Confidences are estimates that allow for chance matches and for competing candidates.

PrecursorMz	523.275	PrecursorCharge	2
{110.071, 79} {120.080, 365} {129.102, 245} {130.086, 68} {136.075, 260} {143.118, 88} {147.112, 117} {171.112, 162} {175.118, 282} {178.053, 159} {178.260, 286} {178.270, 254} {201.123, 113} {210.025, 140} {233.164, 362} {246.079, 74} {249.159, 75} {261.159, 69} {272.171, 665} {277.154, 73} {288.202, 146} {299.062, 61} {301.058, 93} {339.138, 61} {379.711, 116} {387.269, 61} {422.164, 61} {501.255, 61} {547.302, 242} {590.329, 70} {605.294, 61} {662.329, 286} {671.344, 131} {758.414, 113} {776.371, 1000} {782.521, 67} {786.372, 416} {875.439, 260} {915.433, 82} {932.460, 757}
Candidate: LGVNDC(+57.02)VLR
How sure: confident, 99%
Molecular formula: C43H76N14O14S
Monoisotopic mass: 1044.5386 Da
Share of listed intensity explained: 42%
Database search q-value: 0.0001
From protein: Discs large MAGUK scaffold protein 3 (DLG3, A0A2I3MJE9)
Location: 195-203
Residues whose order the peaks leave open: none
Marked peaks: y6+ at 776.371, y8+ at 932.460, y5+ at 662.329, y1+ at 175.118, y7+ at 875.439, y4+ at 547.302, b2+ at 171.112, y2+ at 288.202, a2+ at 143.118, y8-NH3+ at 915.433, y3+ at 387.269

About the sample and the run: Digested with trypsin. Instrument: Orbitrap Fusion Lumos; fragmentation: HCD.